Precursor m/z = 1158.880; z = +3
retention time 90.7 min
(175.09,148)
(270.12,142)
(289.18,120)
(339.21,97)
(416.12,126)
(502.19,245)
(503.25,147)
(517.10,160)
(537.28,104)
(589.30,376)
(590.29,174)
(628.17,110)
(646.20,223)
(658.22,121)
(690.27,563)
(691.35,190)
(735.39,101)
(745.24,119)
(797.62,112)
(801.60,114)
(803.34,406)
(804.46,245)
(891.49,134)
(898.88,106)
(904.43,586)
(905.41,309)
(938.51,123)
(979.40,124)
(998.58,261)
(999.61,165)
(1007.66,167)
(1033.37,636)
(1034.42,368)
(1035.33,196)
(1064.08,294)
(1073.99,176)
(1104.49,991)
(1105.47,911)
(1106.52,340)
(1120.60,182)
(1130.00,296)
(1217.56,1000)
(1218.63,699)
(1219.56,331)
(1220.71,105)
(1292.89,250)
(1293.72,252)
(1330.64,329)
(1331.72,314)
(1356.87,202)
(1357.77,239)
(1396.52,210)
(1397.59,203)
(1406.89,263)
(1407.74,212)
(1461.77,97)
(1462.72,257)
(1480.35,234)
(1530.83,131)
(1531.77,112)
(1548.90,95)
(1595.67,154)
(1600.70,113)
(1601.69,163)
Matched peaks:
175.09: y1+ +R
289.18: y2+ +N
502.19: y4+ +NV
589.30: y5+ +S
690.27: y6+ +T
803.34: y7+ +L
904.43: y8+ +T
1033.37: y9+ +E
1104.49: y10+ +A
1217.56: y11+ +I
1330.64: y12+ +I
1461.77: y13+ +M
1292.89: y24++
1356.87: y25++ +Q
416.12: b5+
517.10: b6+ +T
1601.69: b15+
801.60: b15++
1007.66: b20++
646.20: b7-H2O+
745.24: b8-H2O+
998.58: b20-H2O++
1120.60: b22-H2O++
590.29: y5+ M+1
691.35: y6+ M+1
804.46: y7+ M+1
905.41: y8+ M+1
1034.42: y9+ M+1
1218.63: y11+ M+1
1331.72: y12+ M+1
Peptide: GGGDETFVQGR[+0.9840]YEGFGPNGSMIIAETLTSNVNR, tentative; else GGGDETFVQGRYEGFGPN[+0.9840]GSMIIAETLTSNVNR, speculative; else GGGDETFVQ[+0.9840]GRYEGFGPNGSMIIAETLTSNVNR, speculative
These differ only in where the modification sits.

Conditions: Protease: trypsin. Run on Orbitrap Fusion, fragmented with HCD. Low-resolution MS/MS; allow 0.5 m/z on fragment masses.